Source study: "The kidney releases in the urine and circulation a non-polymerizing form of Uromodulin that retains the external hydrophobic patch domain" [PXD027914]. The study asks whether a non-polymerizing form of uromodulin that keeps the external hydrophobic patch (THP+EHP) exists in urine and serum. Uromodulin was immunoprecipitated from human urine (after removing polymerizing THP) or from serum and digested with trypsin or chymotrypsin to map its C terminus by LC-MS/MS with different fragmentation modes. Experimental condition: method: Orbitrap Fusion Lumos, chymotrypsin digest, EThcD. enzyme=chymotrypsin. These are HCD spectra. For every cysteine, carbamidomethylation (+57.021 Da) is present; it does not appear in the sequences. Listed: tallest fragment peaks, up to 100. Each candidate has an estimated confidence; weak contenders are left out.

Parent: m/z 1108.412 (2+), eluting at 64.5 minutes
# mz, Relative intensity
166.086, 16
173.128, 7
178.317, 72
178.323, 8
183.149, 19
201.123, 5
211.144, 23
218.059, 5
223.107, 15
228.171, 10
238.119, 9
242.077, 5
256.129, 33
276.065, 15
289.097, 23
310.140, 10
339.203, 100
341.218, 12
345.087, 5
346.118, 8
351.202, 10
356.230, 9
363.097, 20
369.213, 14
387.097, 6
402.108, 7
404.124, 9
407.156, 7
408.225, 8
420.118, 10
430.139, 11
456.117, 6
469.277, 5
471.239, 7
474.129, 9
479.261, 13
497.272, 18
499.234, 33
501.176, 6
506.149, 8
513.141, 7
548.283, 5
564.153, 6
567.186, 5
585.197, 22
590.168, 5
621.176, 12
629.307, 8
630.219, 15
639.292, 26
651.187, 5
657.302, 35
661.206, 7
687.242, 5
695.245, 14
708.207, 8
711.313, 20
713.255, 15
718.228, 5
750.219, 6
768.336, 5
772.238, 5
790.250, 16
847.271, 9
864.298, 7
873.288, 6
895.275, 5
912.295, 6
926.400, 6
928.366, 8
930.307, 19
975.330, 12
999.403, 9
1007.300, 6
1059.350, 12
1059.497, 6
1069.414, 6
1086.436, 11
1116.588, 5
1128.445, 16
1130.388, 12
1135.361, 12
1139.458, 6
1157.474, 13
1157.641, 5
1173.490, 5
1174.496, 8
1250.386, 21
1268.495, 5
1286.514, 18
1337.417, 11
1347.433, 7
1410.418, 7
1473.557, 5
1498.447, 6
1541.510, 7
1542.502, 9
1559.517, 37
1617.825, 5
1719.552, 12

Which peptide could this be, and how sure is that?
SAPLQCPDGCAEGCQCDSGF
Chance of being right: 0.99
Other contenders: n/a

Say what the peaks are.
166.086 -> y(1), 223.107 -> y(2), 238.119 -> b(3)-H2O, 256.129 -> b(3), 289.097 -> GCA internal, 310.140 -> y(3), 339.203 -> PLQ internal, 341.218 -> a(4), 345.087 -> CDS-H2O internal, 346.118 -> GCQ internal, 351.202 -> b(4)-H2O, 363.097 -> CDS internal, 369.213 -> b(4), 404.124 -> QCD internal, 407.156 -> y(4)-H2O, 420.118 -> CDSG internal, 430.139 -> CPDG internal, 469.277 -> a(5), 479.261 -> b(5)-H2O, 497.272 -> b(5), 499.234 -> PLQC internal, 501.176 -> QCPD internal, 506.149 -> GCQC internal, 564.153 -> CQCD internal, 567.186 -> y(5)-H2O, 585.197 -> y(5), 629.307 -> a(6), 630.219 -> PDGCAE internal, 639.292 -> b(6)-H2O, 657.302 -> b(6), 695.245 -> y(6)-H2O, 711.313 -> PLQCPD internal, 713.255 -> y(6), 873.288 -> y(7), 912.295 -> y(8)-H2O, 926.400 -> b(9), 930.307 -> y(8), 1059.350 -> y(9), 1069.414 -> b(10)-NH3, 1086.436 -> b(10), 1130.388 -> y(10), 1139.458 -> b(11)-H2O, 1157.474 -> b(11), 1268.495 -> b(12)-H2O, 1286.514 -> b(12), 1347.433 -> y(12), 1541.510 -> y(14)-H2O, 1542.502 -> y(14)-NH3, 1559.517 -> y(14), 1719.552 -> y(15)